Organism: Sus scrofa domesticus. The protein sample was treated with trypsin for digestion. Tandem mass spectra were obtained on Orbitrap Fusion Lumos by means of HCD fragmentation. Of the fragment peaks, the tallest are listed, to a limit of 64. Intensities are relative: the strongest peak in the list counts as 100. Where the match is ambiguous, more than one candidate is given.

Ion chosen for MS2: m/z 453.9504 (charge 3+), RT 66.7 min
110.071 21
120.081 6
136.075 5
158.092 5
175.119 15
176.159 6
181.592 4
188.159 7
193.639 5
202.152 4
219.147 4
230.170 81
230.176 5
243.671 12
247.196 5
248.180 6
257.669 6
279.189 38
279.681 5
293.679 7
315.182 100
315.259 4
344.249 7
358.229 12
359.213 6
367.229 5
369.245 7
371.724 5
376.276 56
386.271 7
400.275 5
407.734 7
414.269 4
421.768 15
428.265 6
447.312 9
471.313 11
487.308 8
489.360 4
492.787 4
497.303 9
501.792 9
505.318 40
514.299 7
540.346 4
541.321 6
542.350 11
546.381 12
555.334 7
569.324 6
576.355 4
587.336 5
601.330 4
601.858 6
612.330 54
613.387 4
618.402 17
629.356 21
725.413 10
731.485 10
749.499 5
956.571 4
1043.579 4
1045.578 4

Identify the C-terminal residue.
Lysine [K].

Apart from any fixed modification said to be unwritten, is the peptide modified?
Yes. Present: a TMT 6/10/11-plex tag on the N-terminus and a TMT 6/10/11-plex tag on K7.

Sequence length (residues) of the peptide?
Residues: 7.

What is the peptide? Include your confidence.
{"(tmt)-RQDILEK(tmt)": 0.99}

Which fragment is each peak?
[(193.639, "b1++"), (230.170, "intact tag"), (257.669, "b2++"), (315.182, "b3++"), (371.724, "b4++"), (376.276, "y1"), (386.271, "b1"), (428.265, "b5++"), (487.308, "y2-H2O"), (492.787, "b6++"), (497.303, "b2-NH3"), (505.318, "y2"), (612.330, "b3-NH3"), (618.402, "y3"), (629.356, "b3"), (725.413, "b4-NH3"), (731.485, "y4")]